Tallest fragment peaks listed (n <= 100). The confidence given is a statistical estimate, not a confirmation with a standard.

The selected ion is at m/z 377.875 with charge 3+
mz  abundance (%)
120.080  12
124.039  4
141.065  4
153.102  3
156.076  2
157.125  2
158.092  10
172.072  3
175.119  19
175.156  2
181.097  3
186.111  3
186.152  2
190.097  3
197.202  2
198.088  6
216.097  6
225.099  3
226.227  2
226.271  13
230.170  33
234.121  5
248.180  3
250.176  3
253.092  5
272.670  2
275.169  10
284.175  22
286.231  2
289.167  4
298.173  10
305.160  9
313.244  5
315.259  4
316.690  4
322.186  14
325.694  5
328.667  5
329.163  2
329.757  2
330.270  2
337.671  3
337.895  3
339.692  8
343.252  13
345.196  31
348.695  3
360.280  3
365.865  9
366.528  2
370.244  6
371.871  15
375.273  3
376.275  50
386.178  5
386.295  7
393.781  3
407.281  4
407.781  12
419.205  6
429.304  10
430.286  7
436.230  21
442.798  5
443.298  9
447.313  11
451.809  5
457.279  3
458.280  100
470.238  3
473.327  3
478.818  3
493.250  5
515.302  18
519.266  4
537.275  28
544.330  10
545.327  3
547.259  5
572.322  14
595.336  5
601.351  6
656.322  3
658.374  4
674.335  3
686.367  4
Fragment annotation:
458.280  b2
230.170  cleaved tag
537.275  y4
436.230  y3
175.119  y1
371.871  p-H2O³⁺
322.186  y2
343.252  b1
120.080  imm F
298.173  b3²⁺
158.092  y1-NH3
305.160  y2-NH3
339.692  b4-H2O²⁺
430.286  a2
198.088  internal TN-H2O
216.097  internal TN
419.205  y3-NH3
328.667  y5-H2O²⁺
386.178  y6-H2O²⁺
253.092  internal DH
595.336  b3
315.259  a1
289.167  b3-H2O²⁺
519.266  y4-H2O
656.322  y5-H2O
337.671  y5²⁺
225.099  internal DH-CO
348.695  b4²⁺
674.335  y5
Best hit: [+229.1629]-LDHTNFR [99%]
PTMs: a TMT 6/10/11-plex tag on the N-terminus
Chemical formula: C47[13C]4H79N14[15N]O14
Share of listed intensity explained: 50%
Cleavages seen: 6 of 6

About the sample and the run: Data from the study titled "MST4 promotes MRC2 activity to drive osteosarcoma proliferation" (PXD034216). The sample was obtained from Homo sapiens. Sample details: strain: SaOS-2; material: osteosarcoma cells; tmt mix: MST4 overexpression and empty vector control, three replicates each. Proteins were cut into peptides with trypsin. Acquisition details: instrument Orbitrap Fusion, fragmentation HCD.